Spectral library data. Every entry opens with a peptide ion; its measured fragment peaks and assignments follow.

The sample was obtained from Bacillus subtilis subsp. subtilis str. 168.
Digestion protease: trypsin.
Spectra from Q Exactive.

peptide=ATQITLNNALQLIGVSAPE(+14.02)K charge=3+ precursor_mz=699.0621
101.07 33 immonium Q
120.08 23
129.07 5
129.10 15 y1-H2O
130.09 4 y1-NH3
136.08 5
145.10 5 a2
147.11 14 y1
155.08 12 b2-H2O
171.11 6 int(IG)
173.09 5 b2
175.12 5
187.15 6 int(IT-CO)
197.13 6 int(IT-H2O)
199.18 10
204.14 6
212.10 4
213.12 7 int(PE(+14.02)-CO)
214.16 6 int(QI-CO)
215.14 5 int(IT)
217.13 8
226.12 5
229.09 6 int(NN)
241.12 19 int(PE(+14.02))
242.15 22 int(QI)
245.13 5
275.17 7
283.14 23 b3-H2O
290.17 4 y2
300.13 6 int(NNA)
301.15 22 b3
343.20 8 int(TQI)
369.21 6 y3-H2O
387.22 90 y3
413.21 4 int(LNNA)
414.23 9 b4
458.26 23 y4
464.25 8
497.25 6
514.26 7
515.28 9 b5
545.29 25 y5
610.34 5
644.36 12 y6
648.31 7
701.38 100 y7
738.39 4
748.37 4
814.47 49 y8
824.28 6
839.42 6
856.45 15 b8
861.46 15
909.48 4 b9-H2O
910.47 5 b9-NH3
924.49 4
927.54 46
974.54 8
1006.51 5
1023.57 4
1038.59 8 y10-NH3
1055.60 17 y10
1168.66 9
1169.68 6
ID confidence: probable

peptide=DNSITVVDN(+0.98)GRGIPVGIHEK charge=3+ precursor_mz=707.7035
104.02 5
110.07 25 immonium H
129.10 5 y1-H2O
136.08 3
143.05 3
147.11 5 y1
155.12 4
169.13 3 int(PV-CO)
173.13 17 int(SI-CO)
175.12 3
183.11 4 int(SI-H2O)
185.06 9
195.04 4
197.13 3 int(PV)
201.12 13 int(SI)
202.08 9 a2
212.07 9 b2-H2O
213.05 8 b2-NH3
230.08 43 b2
248.16 3
258.14 7 y2-H2O
267.11 10 int(HE)
276.16 7 y2
281.09 5
282.07 6
289.12 8 a3
292.10 14
299.10 52 b3-H2O
300.09 3 b3-NH3
317.11 26 b3
349.15 3
367.16 8
384.19 3
385.17 11
412.18 8 b4-H2O
413.22 16 y3
472.33 3
496.21 3
513.23 3 b5-H2O
572.83 3 y11-H2O++
583.32 5 y5
689.32 3
747.39 3
773.41 7
779.45 17 y7
837.45 6 y16-H2O++
837.96 3
913.47 6
937.52 3
942.49 3
1162.66 6
1162.67 43 y11
1178.66 3
1277.70 31 y12
1279.69 9
1392.72 14 y13
1413.81 66
1416.76 7
1491.79 32 y14
1590.86 25 y15
1691.91 100 y16
1804.99 22 y17
1812.02 21
1892.03 11 y18
ID confidence: confident